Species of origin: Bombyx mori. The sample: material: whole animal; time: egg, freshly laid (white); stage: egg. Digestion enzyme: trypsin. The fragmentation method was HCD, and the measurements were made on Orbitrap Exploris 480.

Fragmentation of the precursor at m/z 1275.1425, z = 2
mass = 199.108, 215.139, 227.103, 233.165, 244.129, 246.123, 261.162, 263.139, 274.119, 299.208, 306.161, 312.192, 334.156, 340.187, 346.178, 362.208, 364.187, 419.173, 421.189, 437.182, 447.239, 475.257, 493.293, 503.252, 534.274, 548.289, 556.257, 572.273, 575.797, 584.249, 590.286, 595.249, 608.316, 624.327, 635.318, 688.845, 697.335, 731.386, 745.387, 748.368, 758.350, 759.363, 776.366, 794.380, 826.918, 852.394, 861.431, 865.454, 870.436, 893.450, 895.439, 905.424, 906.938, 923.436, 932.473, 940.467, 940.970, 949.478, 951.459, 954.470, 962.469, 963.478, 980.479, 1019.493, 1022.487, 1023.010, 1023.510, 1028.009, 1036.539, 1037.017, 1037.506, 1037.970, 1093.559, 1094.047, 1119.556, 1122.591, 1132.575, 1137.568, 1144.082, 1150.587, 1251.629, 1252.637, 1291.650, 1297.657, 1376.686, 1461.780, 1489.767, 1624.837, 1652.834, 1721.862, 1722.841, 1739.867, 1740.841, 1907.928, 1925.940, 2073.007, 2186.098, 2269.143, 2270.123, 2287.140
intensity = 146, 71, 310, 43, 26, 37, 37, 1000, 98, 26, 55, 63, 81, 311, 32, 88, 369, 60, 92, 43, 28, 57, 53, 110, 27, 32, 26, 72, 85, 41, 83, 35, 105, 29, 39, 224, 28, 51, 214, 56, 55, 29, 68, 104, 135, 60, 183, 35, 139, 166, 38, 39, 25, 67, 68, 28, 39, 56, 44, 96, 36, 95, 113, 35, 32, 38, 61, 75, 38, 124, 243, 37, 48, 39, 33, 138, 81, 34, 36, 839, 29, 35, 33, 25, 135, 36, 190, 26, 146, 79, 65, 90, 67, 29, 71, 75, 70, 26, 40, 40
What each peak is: 263.139: y2; 364.187: y3; 299.208: b3; 493.293: b5; 608.316: b6; 794.380: b8; 893.450: b9; 980.479: b10; 1037.506: b11; 1150.587: b12; 575.797: b12²⁺; 1376.686: b14; 688.845: b14²⁺; 1489.767: b15; 745.387: b15²⁺; 1652.834: b16; 826.918: b16²⁺; 1739.867: b17; 870.436: b17²⁺; 1925.940: b18; 963.478: b18²⁺; 2073.007: b19; 1037.017: b19²⁺; 2186.098: b20; 1093.559: b20²⁺; 2287.140: b21; 1144.082: b21²⁺; 346.178: y3-H2O; 776.366: b8-H2O; 962.469: b10-H2O; 1019.493: b11-H2O; 1132.575: b12-H2O; 1721.862: b17-H2O; 1722.841: b17-NH3; 861.431: b17-H2O²⁺; 1907.928: b18-H2O; 954.470: b18-H2O²⁺; 1028.009: b19-H2O²⁺; 2269.143: b21-H2O; 2270.123: b21-NH3; 865.454: a9; 1122.591: a12; 1461.780: a15; 1624.837: a16; 199.108: int(TP); 215.139: int(IT); 227.103: int(PE); 233.165: int(FI-CO); 244.129: int(VSG); 246.123: int(SW-CO); 261.162: int(FI); 274.119: int(SW); 306.161: int(WF-CO); 312.192: int(ITP); 334.156: int(WF); 340.187: int(LPE); 362.208: int(FIT); 419.173: int(YSW-H2O); 421.189: int(SWF); 437.182: int(YSW); 447.239: int(WFI); 503.252: int(PEIY); 534.274: int(SWFI); 548.289: int(WFIT); 584.249: int(YSWF); 590.286: int(PEIYS)
Matches:
1. KAVGHDGEVSGLPEIYSWFITPF: 0.99
Monoisotopic mass: 2548.2638 Da; Error: +2.6 ppm; Backbone bonds with an ion: 16 of 22; Source protein: 30K protein 7 (693043, H9B440); Organism: Bombyx mori; Precursor neutral mass: 2548.270 Da; Stretches of unproven order: K1-V3, G4-H5, G7-E8, P13-E14, P22-F23